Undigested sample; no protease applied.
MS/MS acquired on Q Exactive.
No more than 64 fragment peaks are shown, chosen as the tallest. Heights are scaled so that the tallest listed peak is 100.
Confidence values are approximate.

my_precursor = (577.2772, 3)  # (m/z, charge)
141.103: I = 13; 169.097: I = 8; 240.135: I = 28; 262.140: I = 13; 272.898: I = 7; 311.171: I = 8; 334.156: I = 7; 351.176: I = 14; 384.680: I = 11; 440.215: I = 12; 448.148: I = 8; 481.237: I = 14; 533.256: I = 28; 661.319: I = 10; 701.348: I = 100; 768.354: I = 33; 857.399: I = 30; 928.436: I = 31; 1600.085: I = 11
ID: KEEPASGSAATPAAAEKD, probability 90%
Formula: C71H116N20O30
Monoisotopic mass: 1728.8166 Da
Precursor mass error: -4.0 ppm
Intensity explained: 88%
Protein match: Myristoylated alanine-rich C-kinase substrate (Marcks, P26645)
Precursor neutral mass: 1728.810 Da
Residues whose order the peaks leave open: K1-A9, P12-A13, A14-E16, K17-D18
Labelled peaks:
mz,ion
262.140,y2+
533.256,y5+
701.348,y7+
351.176,y7++
857.399,b9+
928.436,b10+
240.135,b2-H2O+
768.354,b8-H2O+
384.680,b8-H2O++
661.319,b15-H2O++
141.103,int. PA-CO
169.097,int. PA
311.171,int. PAAA
440.215,int. PAAAE